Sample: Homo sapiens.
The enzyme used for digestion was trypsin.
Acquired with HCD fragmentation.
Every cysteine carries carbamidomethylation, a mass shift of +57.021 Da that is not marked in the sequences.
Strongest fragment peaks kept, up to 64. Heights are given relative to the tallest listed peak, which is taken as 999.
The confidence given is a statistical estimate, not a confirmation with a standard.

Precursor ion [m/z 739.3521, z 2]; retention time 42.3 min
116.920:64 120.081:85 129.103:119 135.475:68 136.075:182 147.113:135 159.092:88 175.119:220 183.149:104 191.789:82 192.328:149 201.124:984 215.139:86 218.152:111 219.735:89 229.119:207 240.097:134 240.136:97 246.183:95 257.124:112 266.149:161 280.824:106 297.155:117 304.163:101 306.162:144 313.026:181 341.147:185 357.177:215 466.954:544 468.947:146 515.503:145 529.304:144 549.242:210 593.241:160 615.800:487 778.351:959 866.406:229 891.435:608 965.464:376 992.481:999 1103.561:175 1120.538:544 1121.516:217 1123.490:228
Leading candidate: DIQQ[Deamidated]TLTQNMER (confidence 0.90); alternatively DIQ[Deamidated]QTLTQNMER (confidence 0.05)
The fragments leave the site open.
PTMs: deamidation on Q4
Elemental formula: C59H100N18O24S
Mass error: +1.2 ppm
Protein's organism: Homo sapiens
Precursor neutral mass: 1476.690 Da
Order taken from the database: D1-I2, T7-Q8, N9-M10
Ions assigned, assuming the first: 175.12 -> y1, 304.16 -> y2, 549.24 -> y4, 778.35 -> y6, 891.44 -> y7, 992.48 -> y8, 1121.52 -> y9, 229.12 -> b2, 357.18 -> b3, 201.12 -> a2, 215.14 -> internal TL